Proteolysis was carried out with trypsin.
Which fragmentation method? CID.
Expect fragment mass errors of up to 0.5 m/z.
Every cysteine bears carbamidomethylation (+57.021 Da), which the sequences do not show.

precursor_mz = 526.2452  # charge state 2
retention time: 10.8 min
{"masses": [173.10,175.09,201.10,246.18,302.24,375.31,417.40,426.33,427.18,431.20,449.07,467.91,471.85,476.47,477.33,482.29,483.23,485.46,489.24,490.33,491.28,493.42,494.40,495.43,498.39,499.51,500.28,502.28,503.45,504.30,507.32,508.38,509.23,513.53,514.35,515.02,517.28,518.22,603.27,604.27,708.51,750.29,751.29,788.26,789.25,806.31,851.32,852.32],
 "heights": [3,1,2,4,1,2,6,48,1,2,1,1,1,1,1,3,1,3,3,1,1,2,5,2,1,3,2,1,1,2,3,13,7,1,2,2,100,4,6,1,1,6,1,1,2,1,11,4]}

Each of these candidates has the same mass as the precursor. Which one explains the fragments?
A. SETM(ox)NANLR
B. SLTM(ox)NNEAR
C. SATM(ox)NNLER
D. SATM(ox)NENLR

The peptide is SLTM(ox)NNEAR (B). How many b and y ions does each candidate match? 2 for A, 13 for B, 3 for C and 2 for D.

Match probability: 99%
Matched peaks: 246.18: y2 +AR | 375.31: y3 +E | 489.24: y4 +N | 603.27: y5 +N | 750.29: y6 +M(ox) | 851.32: y7 +T | 426.33: y7++ | 201.10: b2 +SL | 173.10: a2 | 517.28: precursor-H2O++ | 604.27: y5 13C | 751.29: y6 13C | 852.32: y7 13C